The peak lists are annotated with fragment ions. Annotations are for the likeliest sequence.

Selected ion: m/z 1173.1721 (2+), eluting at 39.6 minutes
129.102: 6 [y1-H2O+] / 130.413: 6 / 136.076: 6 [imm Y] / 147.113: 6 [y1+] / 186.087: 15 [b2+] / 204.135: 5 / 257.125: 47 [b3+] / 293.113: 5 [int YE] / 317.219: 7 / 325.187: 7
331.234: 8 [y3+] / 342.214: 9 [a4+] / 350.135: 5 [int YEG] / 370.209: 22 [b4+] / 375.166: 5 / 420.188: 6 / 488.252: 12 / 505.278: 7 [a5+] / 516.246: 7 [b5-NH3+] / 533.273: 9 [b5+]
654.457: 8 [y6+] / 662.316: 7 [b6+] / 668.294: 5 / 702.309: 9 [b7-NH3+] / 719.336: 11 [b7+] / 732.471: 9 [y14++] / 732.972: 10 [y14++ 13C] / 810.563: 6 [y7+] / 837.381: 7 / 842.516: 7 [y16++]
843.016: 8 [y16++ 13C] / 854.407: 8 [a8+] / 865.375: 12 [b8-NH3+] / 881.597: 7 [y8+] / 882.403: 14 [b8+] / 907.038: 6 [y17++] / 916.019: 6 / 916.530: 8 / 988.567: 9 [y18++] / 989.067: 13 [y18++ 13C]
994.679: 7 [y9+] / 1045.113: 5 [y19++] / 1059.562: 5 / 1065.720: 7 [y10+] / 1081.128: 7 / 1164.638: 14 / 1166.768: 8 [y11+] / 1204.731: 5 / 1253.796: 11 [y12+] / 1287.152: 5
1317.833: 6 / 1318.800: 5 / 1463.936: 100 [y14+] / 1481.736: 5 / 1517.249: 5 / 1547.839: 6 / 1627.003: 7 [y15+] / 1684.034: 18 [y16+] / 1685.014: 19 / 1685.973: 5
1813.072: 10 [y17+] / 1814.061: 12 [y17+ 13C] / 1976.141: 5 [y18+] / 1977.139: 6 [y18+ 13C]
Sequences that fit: {"ANALYEGYPLSTALARPLIAIK": "99%"}
Molecular formula: C109H177N27O30
Monoisotopic mass: 2344.3155 Da
Share of listed intensity explained: 75%
Bonds covered: 16 of 21
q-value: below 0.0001
Protein match: Argininosuccinate synthase (argG, P61527)
Species: Methanococcus maripaludis

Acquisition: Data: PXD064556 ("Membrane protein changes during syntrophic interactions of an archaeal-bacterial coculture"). Species in the dataset: Nitratidesulfovibrio vulgaris str. Hildenborough and Methanococcus maripaludis S2. Sample conditions: treatment: monoculture; material: whole cells; medium: CCMA medium, anaerobic, 37 °C; time: stationary phase. Peptides were produced with trypsin as the protease. Acquisition: HCD on Orbitrap Exploris 480.